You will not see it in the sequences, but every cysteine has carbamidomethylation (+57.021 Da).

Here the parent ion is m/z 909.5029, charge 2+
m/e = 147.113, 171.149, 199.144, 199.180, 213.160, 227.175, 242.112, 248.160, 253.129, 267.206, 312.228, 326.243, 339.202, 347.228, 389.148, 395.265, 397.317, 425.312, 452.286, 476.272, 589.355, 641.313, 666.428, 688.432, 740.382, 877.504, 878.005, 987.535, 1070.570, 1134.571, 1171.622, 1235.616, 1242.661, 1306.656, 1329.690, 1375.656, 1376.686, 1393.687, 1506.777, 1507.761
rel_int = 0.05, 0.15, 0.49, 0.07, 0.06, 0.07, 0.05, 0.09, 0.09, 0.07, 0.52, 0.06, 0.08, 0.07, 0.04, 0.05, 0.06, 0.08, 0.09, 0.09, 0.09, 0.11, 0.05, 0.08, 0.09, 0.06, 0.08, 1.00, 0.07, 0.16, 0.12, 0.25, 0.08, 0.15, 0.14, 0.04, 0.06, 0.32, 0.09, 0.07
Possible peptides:
* VVLLSATM(+15.99)PSDVLEVTK (prob. 0.99)
Modifications: oxidation on M8
Elemental formula: C80H140N18O27S
Calculated monoisotopic mass: 1816.9856 Da
Intensity explained: 84%
Bonds covered: 12 of 16
Species: Homo sapiens
Neutral mass: 1816.991 Da
Ion assignments: 987.535 is y(9) | 312.228 is b(3) | 199.144 is b(2) | 1393.687 is y(13) | 1235.616 is y(11) | 1134.571 is y(10) | 171.149 is a(2) | 1306.656 is y(12) | 1329.690 is y(13)-CH4SO | 1171.622 is y(11)-CH4SO | 641.313 is internal PSDVLE | 476.272 is y(4) | 1506.777 is y(14) | 589.355 is y(5) | 248.160 is y(2) | 425.312 is b(4) | 878.005 is precursor-CH4SO(2+) iso1 | 1242.661 is y(12)-CH4SO | 1070.570 is y(10)-CH4SO | 199.180 is internal LL-CO | 227.175 is internal LL | 347.228 is y(3) | 326.243 is internal VLL | 877.504 is precursor-CH4SO(2+) | 397.317 is a(4) | 213.160 is internal VL | 147.113 is y(1)

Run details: Organism(s): Homo sapiens. Fragmentation by HCD.